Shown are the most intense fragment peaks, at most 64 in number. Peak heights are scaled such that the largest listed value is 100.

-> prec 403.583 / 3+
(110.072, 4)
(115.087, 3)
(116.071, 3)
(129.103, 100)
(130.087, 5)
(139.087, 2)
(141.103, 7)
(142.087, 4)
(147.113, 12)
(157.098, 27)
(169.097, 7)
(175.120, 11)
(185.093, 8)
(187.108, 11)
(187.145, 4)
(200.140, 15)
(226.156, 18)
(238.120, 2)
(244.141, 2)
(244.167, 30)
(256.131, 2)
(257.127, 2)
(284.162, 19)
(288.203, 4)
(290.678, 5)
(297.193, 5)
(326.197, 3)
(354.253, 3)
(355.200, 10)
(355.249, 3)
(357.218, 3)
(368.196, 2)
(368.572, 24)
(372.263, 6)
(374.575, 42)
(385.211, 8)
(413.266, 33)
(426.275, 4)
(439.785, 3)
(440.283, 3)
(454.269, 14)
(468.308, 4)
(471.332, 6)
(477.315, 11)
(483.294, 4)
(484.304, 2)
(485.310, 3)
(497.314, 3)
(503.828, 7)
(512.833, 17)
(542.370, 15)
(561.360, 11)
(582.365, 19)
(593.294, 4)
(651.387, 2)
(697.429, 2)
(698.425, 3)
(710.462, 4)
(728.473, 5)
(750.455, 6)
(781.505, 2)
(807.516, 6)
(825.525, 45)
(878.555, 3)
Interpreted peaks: 129.103 is y1-H2O, 130.087 is y1-NH3, 147.113 is y1, 157.098 is a2, 185.093 is b2, 226.156 is y2-H2O, 238.120 is b3-H2O, 244.167 is y2, 256.131 is b3, 297.193 is int(PAK), 354.253 is y3-H2O, 355.200 is int(PK[Carboxymethyl]A), 357.218 is int(K[Carboxymethyl]AV), 372.263 is y3, 374.575 is y10^3, 413.266 is y7^2, 454.269 is int(PK[Carboxymethyl]AV), 471.332 is y4, 477.315 is y8^2, 483.294 is b9^2, 485.310 is int(K[Carboxymethyl]AVK), 512.833 is y9^2, 542.370 is y5, 561.360 is y10^2, 582.365 is int(PK[Carboxymethyl]AVK), 651.387 is int(PAKPK[Carboxymethyl]A), 728.473 is y6, 825.525 is y7
Sequence: SPAKPK[Carboxymethyl]AVKPK
P(correct): 0.75

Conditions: Material from Homo sapiens was analysed. Doxycycline-induced BirA-Rho GTPase, 50 uM biotin 16 h, RIPA lysis, streptavidin pulldown, gel stacking band, trypsin digestion, nanoLC 3 h gradient, Orbitrap Fusion HCD, Mascot search. Conditions of this sample: material: immortalized podocytes, streptavidin pulldown; treatment: BioID bait Rac1; genotype: wild type. Proteolytic enzyme: trypsin. Measurements were performed with Orbitrap Fusion as the instrument.